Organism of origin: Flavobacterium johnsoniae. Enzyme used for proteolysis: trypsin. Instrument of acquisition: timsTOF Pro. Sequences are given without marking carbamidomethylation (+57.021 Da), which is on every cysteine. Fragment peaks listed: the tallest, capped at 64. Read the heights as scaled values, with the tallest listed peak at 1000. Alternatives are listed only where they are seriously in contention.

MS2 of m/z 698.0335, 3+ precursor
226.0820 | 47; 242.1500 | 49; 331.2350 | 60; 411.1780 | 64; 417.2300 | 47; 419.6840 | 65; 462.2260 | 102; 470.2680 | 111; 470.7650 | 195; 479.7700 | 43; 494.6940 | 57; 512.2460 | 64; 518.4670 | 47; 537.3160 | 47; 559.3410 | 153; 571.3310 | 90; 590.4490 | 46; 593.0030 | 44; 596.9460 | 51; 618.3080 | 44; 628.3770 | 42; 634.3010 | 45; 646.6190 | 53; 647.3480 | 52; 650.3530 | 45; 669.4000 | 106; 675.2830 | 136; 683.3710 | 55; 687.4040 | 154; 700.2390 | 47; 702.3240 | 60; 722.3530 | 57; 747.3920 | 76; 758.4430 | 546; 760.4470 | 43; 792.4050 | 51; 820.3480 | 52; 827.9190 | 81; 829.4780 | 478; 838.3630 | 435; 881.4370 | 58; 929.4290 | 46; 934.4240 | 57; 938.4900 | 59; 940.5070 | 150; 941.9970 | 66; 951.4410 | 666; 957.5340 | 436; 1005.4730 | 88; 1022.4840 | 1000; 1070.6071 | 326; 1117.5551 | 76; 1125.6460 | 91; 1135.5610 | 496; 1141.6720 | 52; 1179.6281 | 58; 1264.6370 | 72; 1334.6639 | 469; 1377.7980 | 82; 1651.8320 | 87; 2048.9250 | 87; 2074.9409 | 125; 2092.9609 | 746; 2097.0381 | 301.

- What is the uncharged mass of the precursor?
  2091.079 Da; that is (m/z − 1.00728) times 3.

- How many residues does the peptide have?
  20 residues in total.

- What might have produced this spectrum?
  DADKGTSYLAIQAAQDLIAK
How sure: 99%

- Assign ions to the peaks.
  242.1500 -> internal IQ, 331.2350 -> y3, 419.6840 -> b8++, 470.2680 -> y9-H2O++, 470.7650 -> y9-NH3++, 559.3410 -> y5, 571.3310 -> y11++, 669.4000 -> y6-H2O, 675.2830 -> b7, 687.4040 -> y6, 758.4430 -> y7, 820.3480 -> b8-H2O, 829.4780 -> y8, 838.3630 -> b8, 881.4370 -> b17++, 934.4240 -> b9-NH3, 940.5070 -> y9-NH3, 951.4410 -> b9, 957.5340 -> y9, 1022.4840 -> b10, 1070.6071 -> y10, 1117.5551 -> b11-H2O, 1135.5610 -> b11, 1141.6720 -> y11, 1334.6639 -> b13

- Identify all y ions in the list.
  y3, y5, y6, y7, y8, y9, y10 and y11.